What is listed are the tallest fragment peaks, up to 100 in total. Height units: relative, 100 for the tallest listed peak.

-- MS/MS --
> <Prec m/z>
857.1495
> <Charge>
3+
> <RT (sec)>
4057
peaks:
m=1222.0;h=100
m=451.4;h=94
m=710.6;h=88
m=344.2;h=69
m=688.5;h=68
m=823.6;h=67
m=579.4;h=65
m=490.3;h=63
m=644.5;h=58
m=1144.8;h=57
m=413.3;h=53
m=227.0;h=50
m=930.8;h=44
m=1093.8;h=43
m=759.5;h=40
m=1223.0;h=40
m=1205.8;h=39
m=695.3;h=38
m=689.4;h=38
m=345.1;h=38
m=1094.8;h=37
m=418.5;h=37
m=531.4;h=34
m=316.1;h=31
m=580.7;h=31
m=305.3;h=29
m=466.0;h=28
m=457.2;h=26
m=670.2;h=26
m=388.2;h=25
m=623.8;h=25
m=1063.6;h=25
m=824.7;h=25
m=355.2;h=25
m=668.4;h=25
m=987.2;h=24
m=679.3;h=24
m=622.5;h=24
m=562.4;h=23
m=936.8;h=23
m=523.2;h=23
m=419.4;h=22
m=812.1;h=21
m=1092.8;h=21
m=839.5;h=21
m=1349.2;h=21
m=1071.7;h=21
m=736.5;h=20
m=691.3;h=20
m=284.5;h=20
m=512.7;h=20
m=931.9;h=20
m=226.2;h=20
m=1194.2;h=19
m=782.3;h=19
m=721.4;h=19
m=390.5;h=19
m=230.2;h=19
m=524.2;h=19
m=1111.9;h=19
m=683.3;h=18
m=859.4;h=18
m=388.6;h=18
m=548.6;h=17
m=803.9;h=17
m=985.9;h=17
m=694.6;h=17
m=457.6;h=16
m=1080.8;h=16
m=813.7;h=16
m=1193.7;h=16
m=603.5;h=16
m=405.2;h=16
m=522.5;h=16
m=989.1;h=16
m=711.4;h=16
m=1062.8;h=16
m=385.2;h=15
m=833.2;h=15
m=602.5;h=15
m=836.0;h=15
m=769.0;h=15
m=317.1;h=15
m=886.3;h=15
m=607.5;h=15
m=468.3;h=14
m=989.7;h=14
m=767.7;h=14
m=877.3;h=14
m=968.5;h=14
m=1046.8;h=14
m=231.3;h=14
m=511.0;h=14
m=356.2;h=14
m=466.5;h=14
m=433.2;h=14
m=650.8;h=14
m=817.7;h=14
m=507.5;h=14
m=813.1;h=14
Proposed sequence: [TMTpro]-ILIDNGYQPEWILMQK[TMTpro]
Estimated probability: 0.99
PTMs: a TMTpro tag on the N-terminus and a TMTpro tag on K16
Monoisotopic mass: 2568.4271 Da
Mass error: -0.2 ppm
Matched intensity: 30%
Cleavages seen: 11 of 15
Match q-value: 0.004
From protein: DnaJ homolog subfamily C member 28 (Dnajc28, Q8VCE1)
Protein positions: 246-261
Residues the ladder does not order: N5-Y7, P9-W11
Peak annotations: b(1) 418.5; y(1) 451.4; b(2) 531.4; y(2) 579.4; b(3) 644.5; y(3) 710.6; y(3) M+1 711.4; b(4) 759.5; b(11)^2+ 817.7; y(4) 823.6; y(4) M+1 824.7; b(13)^2+ or b(6) 930.8; y(5) 936.8; b(7) 1093.8; b(7) M+1 1094.8; b(8) 1222.0; b(8) M+1 1223.0

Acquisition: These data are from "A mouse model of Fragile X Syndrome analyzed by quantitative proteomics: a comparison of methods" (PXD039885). Sampled organism(s): Mus musculus. The sample: material: cerebellum; tmt mix: wild type and Fmr1 knockout. Peptides were generated by digestion with trypsin. Recorded with HCD fragmentation (instrument: Orbitrap Eclipse). MS2 resolution: low (0.5 m/z tolerance).